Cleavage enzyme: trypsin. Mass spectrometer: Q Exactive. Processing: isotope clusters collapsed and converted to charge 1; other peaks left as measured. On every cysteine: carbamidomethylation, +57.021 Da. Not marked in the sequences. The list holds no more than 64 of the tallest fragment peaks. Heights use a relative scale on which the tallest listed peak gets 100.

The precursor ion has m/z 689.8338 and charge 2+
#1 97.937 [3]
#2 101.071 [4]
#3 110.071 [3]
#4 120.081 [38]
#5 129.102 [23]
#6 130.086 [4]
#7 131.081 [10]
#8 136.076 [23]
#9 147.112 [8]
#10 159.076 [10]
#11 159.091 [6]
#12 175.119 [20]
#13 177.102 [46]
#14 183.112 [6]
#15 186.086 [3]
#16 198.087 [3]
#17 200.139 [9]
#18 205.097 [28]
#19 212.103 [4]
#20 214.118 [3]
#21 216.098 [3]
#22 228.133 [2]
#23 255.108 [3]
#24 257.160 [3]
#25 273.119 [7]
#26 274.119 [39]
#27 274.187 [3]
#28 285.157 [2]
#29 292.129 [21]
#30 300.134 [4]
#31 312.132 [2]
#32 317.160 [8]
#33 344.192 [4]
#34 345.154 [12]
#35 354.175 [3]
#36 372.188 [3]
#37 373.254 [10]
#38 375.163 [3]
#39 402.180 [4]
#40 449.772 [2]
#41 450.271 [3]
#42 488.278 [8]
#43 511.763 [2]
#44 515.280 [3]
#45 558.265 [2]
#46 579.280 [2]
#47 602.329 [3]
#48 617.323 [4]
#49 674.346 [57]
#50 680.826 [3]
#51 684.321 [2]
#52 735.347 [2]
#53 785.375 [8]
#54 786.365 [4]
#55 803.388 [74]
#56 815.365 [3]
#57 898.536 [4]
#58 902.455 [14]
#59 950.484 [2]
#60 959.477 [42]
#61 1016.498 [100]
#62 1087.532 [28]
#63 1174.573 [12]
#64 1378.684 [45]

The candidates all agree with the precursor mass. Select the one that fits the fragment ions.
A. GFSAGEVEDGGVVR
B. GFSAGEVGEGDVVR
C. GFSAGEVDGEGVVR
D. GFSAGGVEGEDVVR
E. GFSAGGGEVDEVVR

GFSAGGVEGEDVVR, labeled D. Matches among the b and y ions: 10 for A, 11 for B, 9 for C, 14 for D and 11 for E.

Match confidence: 99%
Peak assignments: 1016.498 -> y10+; 803.388 -> y7+; 674.346 -> y6+; 177.102 -> a2+; 959.477 -> y9+; 274.119 -> b3-H2O+; 120.081 -> imm F; 205.097 -> b2+; 1087.532 -> y11+; 292.129 -> b3+; 175.119 -> y1+; 902.455 -> y8+; 345.154 -> b4-H2O+; 1174.573 -> y12+; 159.076 -> SA internal; 373.254 -> y3+; 131.081 -> SA-CO internal; 488.278 -> y4+; 785.375 -> y7-H2O+; 273.119 -> SAGG internal; 402.180 -> b5-H2O+; 786.365 -> y7-NH3+; 617.323 -> y5+; 198.087 -> SAG-H2O internal; 257.160 -> y2-NH3+; 214.118 -> GGV internal; 680.826 -> p-H2O++; 186.086 -> AGG internal; 216.098 -> SAG internal; 274.187 -> y2+; 579.280 -> y12-NH3++; 285.157 -> AGGV internal; 558.265 -> b7-H2O+